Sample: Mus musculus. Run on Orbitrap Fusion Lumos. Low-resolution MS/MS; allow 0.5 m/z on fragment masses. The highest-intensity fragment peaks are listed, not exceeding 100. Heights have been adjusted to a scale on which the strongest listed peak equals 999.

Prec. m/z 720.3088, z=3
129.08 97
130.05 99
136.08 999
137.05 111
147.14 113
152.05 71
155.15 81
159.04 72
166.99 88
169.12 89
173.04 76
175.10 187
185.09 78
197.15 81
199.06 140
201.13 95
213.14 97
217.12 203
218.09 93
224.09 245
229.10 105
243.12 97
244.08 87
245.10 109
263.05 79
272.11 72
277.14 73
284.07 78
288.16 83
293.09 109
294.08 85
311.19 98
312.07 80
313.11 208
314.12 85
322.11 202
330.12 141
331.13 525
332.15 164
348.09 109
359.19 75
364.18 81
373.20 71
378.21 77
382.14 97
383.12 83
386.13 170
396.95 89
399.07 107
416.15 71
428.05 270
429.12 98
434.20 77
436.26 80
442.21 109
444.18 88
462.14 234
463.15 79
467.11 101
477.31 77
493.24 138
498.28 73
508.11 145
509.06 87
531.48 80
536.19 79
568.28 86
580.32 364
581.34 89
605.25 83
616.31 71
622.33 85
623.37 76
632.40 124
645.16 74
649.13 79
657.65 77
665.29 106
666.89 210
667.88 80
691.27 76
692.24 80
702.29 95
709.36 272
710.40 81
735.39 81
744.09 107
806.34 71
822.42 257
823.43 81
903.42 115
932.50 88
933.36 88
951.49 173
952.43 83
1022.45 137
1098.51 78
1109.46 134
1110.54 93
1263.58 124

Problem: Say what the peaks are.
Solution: y1 (175.10); y3 (436.26); y4 (493.24); y5 (580.32); y6 (709.36); y7 (822.42); y8 (951.49); y9 (1022.45); y10 (1109.46); y12 (1263.58); y12++ (632.40); b2 (217.12); b3 (331.13); b4 (462.14); y2-NH3 (272.11); y6-H2O (691.27); y6-NH3 (692.24); y13-H3PO4++ (666.89); b2-H2O (199.06); b3-H2O (313.11); b4-H2O (444.18); a4 (434.20); y15-H3PO4++ or y14++ (744.09); b4 M+1 (463.15); y5 M+1 (581.34); y6 M+1 (710.40); y7 M+1 (823.43); y10 M+1 (1110.54)

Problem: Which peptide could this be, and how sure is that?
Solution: DTNMIPGS(ph)PGSAELESGFNR
Est. probability: 0.99

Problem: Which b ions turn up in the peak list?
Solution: b2, b3 and b4.

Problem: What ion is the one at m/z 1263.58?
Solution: Assignment for m/z 1263.58: y12, i.e. the last 12 residues (PGSAELESGFNR), charge 1+.